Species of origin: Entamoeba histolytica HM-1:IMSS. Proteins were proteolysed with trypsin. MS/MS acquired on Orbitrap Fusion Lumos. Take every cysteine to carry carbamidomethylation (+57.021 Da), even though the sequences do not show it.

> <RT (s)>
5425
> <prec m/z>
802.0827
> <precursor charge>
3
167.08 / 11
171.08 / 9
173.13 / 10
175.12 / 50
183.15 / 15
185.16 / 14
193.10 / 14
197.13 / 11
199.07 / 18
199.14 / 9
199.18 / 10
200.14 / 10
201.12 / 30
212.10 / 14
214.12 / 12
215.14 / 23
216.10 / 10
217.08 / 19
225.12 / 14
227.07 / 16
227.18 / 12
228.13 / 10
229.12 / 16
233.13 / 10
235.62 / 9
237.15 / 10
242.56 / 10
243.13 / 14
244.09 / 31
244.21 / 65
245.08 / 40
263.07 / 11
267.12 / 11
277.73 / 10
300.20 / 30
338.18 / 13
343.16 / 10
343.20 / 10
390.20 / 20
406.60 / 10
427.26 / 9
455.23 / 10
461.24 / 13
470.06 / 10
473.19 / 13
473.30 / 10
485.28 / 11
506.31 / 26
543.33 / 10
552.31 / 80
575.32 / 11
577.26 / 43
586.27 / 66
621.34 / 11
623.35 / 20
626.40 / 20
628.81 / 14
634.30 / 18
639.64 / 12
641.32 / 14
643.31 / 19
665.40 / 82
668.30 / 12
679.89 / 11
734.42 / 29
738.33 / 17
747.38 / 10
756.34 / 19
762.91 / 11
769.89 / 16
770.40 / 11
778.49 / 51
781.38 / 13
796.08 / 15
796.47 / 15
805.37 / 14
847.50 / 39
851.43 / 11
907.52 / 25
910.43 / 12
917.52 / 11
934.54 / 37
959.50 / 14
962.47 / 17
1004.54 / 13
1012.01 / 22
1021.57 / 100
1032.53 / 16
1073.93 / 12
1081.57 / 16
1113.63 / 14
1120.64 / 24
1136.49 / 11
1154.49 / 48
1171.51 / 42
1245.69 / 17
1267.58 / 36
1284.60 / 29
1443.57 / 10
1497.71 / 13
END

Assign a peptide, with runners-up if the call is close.
1. QDGDLRLEEDLVNELITIYR - secure, 99%

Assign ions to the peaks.
175.12 is y1; 197.13 is internal IT-H2O; 199.18 is internal LI-CO; 201.12 is internal DL-CO; 214.12 is internal VN; 215.14 is internal IT; 216.10 is a2; 217.08 is internal ED-CO; 225.12 is internal LE-H2O; 227.07 is b2-NH3; 227.18 is internal LI; 229.12 is internal DL; 243.13 is internal LE; 244.09 is b2; 245.08 is internal ED; 338.18 is y2; 343.16 is b6²⁺; 455.23 is b8-H2O²⁺; 552.31 is y4; 577.26 is b10-H2O²⁺; 586.27 is b10²⁺; 634.30 is b11-NH3²⁺; 665.40 is y5; 668.30 is b6-NH3; 778.49 is y6; 781.38 is b7-NH3; 796.08 is precursor-H2O³⁺; 805.37 is b14-NH3²⁺; 907.52 is y7; 910.43 is b8-NH3; 1004.54 is y8-NH3; 1021.57 is y8; 1120.64 is y9; 1154.49 is b10-NH3; 1171.51 is b10; 1267.58 is b11-NH3; 1284.60 is b11; 1497.71 is b13

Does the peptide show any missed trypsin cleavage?
1, namely after R6.